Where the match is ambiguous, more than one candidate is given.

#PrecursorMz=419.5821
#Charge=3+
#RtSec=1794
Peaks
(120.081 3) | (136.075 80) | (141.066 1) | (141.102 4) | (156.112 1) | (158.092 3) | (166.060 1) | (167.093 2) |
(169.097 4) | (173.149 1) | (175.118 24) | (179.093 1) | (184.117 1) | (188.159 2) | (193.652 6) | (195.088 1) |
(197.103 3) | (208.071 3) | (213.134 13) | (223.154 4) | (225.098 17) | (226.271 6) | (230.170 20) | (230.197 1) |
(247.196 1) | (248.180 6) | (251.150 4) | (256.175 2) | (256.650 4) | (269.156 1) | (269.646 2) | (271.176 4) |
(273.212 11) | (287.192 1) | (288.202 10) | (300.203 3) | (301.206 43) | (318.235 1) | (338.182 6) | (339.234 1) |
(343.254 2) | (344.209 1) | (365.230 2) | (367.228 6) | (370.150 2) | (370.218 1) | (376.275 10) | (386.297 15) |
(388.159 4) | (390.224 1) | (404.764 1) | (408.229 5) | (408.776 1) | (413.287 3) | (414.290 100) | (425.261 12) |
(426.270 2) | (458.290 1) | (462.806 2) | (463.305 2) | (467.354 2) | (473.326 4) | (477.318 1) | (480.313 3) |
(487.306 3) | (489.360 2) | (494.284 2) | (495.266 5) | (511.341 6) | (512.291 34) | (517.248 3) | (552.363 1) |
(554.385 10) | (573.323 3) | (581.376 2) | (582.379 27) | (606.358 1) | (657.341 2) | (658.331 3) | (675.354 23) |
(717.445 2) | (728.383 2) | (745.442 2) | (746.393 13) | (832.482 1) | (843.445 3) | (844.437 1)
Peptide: (tmt)-AIPAYSHLR
Assignment confidence: 99%
Molecular formula: C55[13C]4H94N15[15N]O14; Precursor error: +0.4 ppm; Bonds covered: 8 of 8; Order not fixed by the main ion series: none
Identified fragments: 136.075 is imm. Y, 141.102 is int(PA-CO), 158.092 is y(1)-NH3, 169.097 is int(PA), 175.118 is y(1), 197.103 is int(SH-CO), 213.134 is y(3)²⁺, 223.154 is int(HL-CO), 225.098 is int(SH), 230.170 is cleaved tag, 251.150 is int(HL), 256.650 is y(4)²⁺, 271.176 is y(2)-NH3, 273.212 is a(1), 288.202 is y(2), 301.206 is b(1), 338.182 is y(5)²⁺, 370.150 is int(YSH-H2O), 386.297 is a(2), 388.159 is int(YSH), 414.290 is b(2), 425.261 is y(3), 494.284 is y(4)-H2O, 495.266 is y(4)-NH3, 511.341 is b(3), 512.291 is y(4), 554.385 is a(4), 582.379 is b(4), 657.341 is y(5)-H2O, 658.331 is y(5)-NH3, 675.354 is y(5), 717.445 is a(5), 728.383 is y(6)-H2O, 745.442 is b(5), 746.393 is y(6), 832.482 is b(6), 843.445 is y(7)

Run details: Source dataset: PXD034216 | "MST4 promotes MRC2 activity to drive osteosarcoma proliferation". Derived from Homo sapiens. Sample details: strain: SaOS-2; material: osteosarcoma cells; tmt mix: MST4 overexpression and empty vector control, three replicates each. The proteins underwent trypsin digestion. The instrument was Orbitrap Fusion, and the fragmentation method was HCD.